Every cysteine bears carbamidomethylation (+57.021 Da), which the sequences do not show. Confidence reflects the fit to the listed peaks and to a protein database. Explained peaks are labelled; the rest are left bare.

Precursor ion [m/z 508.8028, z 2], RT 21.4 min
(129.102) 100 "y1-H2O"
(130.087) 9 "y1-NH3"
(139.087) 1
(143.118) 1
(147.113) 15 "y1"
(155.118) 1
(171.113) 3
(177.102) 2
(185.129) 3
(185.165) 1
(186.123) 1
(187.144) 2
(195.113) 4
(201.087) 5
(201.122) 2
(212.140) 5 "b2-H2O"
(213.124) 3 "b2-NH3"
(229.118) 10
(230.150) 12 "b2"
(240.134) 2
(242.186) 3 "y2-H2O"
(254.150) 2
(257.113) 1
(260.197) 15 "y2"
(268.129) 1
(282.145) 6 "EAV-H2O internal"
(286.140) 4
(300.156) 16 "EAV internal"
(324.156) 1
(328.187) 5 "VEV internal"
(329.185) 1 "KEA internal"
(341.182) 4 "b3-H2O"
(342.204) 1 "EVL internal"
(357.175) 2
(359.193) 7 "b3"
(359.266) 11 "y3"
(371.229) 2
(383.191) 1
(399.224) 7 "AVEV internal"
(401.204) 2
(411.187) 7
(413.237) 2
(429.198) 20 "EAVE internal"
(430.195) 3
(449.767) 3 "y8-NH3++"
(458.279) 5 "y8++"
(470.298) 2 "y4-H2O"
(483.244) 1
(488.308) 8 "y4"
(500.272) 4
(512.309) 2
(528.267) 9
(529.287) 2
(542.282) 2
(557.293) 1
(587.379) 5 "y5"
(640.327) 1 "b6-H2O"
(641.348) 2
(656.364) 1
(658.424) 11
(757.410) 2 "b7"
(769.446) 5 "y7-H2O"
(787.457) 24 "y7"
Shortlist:
1. TKEAVEVLK 0.99
Formula: C45H81N11O15
Backbone bonds with an ion: 8 of 8

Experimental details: Experimental condition: run type: standard. Fragmentation technique: HCD. The peptides are synthetic standards.